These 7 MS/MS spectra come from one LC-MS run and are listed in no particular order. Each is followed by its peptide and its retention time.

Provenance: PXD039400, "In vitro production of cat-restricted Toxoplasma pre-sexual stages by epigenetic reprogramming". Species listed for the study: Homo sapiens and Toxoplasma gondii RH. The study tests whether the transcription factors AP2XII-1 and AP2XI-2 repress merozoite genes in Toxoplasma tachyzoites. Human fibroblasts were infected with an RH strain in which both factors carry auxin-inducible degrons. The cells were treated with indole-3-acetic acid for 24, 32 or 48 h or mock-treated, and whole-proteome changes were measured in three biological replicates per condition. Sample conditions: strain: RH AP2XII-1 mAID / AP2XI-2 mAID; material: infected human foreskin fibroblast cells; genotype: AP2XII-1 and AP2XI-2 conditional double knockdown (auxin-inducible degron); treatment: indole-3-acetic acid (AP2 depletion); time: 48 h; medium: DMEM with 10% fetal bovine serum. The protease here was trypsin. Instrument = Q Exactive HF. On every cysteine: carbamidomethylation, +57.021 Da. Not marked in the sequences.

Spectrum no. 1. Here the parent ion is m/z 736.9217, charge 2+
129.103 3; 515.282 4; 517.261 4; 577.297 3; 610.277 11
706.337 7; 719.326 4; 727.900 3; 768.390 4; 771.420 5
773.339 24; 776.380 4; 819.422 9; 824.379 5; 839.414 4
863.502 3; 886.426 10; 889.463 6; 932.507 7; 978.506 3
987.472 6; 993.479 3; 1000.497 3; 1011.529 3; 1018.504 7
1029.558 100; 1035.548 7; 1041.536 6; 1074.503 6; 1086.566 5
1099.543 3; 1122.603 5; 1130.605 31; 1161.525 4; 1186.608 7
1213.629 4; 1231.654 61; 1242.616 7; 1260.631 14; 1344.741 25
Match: KLTTPLIEESSVR
P(correct): 0.99
Peak annotations:
1029.558  y9
1231.654  y11
1130.605  y10
1344.741  y12
819.422  y7
706.337  y6
932.507  y8
515.282  y9++
577.297  y5
Likely co-fragmented peptide: VIELELNEEEKK/2 at m/z 736.90, with y6 776.380, y7 889.463, y8 1018.504, y10 1260.631
Retention time: 70.9 min

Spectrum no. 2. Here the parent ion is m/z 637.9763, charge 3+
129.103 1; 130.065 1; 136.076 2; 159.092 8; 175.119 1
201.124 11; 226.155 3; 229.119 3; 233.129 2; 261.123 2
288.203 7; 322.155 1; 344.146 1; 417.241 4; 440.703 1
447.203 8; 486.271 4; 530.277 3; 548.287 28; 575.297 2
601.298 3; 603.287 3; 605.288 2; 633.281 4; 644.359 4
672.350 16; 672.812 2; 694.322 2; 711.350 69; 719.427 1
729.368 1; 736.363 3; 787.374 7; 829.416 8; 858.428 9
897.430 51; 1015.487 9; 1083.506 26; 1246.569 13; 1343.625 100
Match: DLDPKPYWWYMELR
P(correct): 0.99
Peak annotations:
1343.625  y9
711.350  y5
897.430  y6
548.287  y4
1083.506  y7
672.350  internal PKPYW
1246.569  y8
201.124  a2
1015.487  b8
858.428  internal PKPYWW
159.092  Imm-W
829.416  b7
447.203  internal PYW
288.203  y2
417.241  y3
633.281  internal PYWW
486.271  internal PKPY
530.277  y4-H2O
226.155  internal PK
736.363  y10++
229.119  b2
575.297  internal KPYW
261.123  internal PY
694.322  y5-NH3
233.129  internal PY-CO
136.076  Imm-Y
440.703  y6-NH3++
175.119  y1
344.146  b3
Retention time: 238.3 min

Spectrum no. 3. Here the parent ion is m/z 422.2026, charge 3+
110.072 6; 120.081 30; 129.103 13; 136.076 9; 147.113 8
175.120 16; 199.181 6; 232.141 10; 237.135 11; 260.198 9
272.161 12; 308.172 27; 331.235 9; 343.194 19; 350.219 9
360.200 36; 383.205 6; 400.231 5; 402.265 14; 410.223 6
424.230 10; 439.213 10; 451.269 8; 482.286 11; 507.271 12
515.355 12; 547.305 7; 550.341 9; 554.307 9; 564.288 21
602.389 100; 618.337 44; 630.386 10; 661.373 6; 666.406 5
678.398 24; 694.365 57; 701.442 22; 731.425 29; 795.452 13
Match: VHAMFDGFQGR
P(correct): 0.99
Peak annotations:
360.200  y3
120.081  Imm-F
308.172  b3
564.288  y5
175.120  y1
507.271  y4
237.135  b2
439.213  b4
232.141  y2
110.072  Imm-H
Retention time: 71.5 min

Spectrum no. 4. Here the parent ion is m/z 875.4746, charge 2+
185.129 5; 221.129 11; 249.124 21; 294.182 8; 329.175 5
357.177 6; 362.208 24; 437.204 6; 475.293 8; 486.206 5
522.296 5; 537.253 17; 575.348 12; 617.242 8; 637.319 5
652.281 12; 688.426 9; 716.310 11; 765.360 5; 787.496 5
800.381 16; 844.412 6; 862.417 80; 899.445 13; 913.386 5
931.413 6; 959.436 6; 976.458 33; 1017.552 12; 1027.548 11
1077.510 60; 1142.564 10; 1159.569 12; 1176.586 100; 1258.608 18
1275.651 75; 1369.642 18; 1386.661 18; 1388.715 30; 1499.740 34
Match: TFIIVVTNPLDCMVK
P(correct): 0.99
Peak annotations:
1176.586  y10
862.417  y7
1275.651  y11
1077.510  y9
976.458  y8
362.208  b3
249.124  b2
537.253  y4
652.281  y5
716.310  internal PLDCMV
221.129  a2
617.242  internal PLDCM
475.293  b4
959.436  y8-NH3
844.412  y7-H2O
765.360  y6
486.206  internal PLDC
Likely co-fragmented peptide: IAADVAASEFFLQDDKVYDLDFK/3 at m/z 874.10, with b2 185.129, y2 294.182, y4 522.296, y5 637.319, y6 800.381, y8 1027.548
Retention time: 267.7 min

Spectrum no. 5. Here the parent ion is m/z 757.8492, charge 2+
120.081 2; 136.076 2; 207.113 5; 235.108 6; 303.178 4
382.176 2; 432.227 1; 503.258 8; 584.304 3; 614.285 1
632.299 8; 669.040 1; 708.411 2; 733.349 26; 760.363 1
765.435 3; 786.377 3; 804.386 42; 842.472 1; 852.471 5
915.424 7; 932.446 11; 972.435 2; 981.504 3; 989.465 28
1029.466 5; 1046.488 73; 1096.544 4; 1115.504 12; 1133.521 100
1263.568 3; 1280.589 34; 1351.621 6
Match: YAFSGGQATEAEQR
P(correct): 0.99
Peak annotations:
1133.521  y11
1046.488  y10
804.386  y7
1280.589  y12
989.465  y9
733.349  y6
1115.504  y11-H2O
932.446  y8
503.258  y4
632.299  y5
915.424  y8-NH3
235.108  b2
1351.621  y13
1029.466  y10-NH3
207.113  a2
303.178  y2
1263.568  y12-NH3
786.377  y7-H2O
120.081  Imm-F
136.076  Imm-Y
972.435  y9-NH3
382.176  b3
614.285  y5-H2O
Retention time: 51.7 min

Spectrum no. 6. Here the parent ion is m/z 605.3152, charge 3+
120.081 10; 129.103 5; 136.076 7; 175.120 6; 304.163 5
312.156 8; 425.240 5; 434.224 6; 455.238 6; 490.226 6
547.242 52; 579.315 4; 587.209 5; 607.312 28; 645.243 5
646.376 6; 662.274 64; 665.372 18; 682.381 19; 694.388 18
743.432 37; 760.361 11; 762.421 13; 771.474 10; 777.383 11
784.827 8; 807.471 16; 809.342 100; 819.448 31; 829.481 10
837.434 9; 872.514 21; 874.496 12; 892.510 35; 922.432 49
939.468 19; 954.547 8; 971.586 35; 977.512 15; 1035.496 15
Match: EKPVDLPLLFDGGEER
P(correct): 0.99
Peak annotations:
809.342  y7
662.274  y6
547.242  y5
922.432  y8
892.510  b8
682.381  b6
1035.496  y9
874.496  b8-H2O
120.081  Imm-F
312.156  internal PVD
490.226  y4
175.120  y1
645.243  y6-NH3
425.240  internal PVDL
304.163  y2
Retention time: 186.3 min

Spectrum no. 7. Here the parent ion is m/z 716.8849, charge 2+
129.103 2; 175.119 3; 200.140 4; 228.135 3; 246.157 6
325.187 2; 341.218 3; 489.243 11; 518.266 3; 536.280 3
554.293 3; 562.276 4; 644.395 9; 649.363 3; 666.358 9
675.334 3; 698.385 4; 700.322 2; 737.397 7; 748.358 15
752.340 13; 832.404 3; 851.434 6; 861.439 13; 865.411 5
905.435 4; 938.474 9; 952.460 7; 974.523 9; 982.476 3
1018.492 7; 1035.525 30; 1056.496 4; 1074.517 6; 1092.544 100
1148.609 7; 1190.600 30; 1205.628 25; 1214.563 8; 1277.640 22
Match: NLIGPSNASSFLGR
P(correct): 0.99
Peak annotations:
1092.544  y11
1035.525  y10
1205.628  y12
666.358  y6
938.474  y9
1018.492  y10-NH3
737.397  y7
851.434  y8
200.140  a2
175.119  y1
518.266  y10++
228.135  b2
341.218  b3
Retention time: 131.5 min